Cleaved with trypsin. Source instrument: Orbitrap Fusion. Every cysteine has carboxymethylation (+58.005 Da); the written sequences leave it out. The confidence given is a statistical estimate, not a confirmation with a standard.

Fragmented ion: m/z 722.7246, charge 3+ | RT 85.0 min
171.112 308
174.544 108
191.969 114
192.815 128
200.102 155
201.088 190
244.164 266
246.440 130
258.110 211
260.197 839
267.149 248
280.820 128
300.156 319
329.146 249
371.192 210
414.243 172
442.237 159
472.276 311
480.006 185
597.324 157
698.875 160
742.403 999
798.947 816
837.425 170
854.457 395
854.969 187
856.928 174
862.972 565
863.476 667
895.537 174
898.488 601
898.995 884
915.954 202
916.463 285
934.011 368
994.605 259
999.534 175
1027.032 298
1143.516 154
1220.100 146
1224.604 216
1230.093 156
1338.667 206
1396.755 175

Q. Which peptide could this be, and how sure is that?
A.
#1 LGEAAQLSCQIVGRPLPDIK, firm

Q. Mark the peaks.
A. {"b2": 171.112, "int. AQ": 200.102, "int. EA": 201.088, "int. GEA": 258.110, "y2": 260.197, "b3": 300.156, "int. GEAA": 329.146, "b4": 371.192, "b5": 442.237, "y4": 472.276, "y12^2": 698.875, "y13^2": 742.403, "y14^2": 798.947, "y15-NH3^2": 854.457, "y15^2": 862.972, "y15^2 iso1": 863.476, "y8": 895.537, "y16^2": 898.488, "y16^2 iso1": 898.995, "y17^2": 934.011, "y9": 994.605, "y19^2": 1027.032, "y12": 1396.755}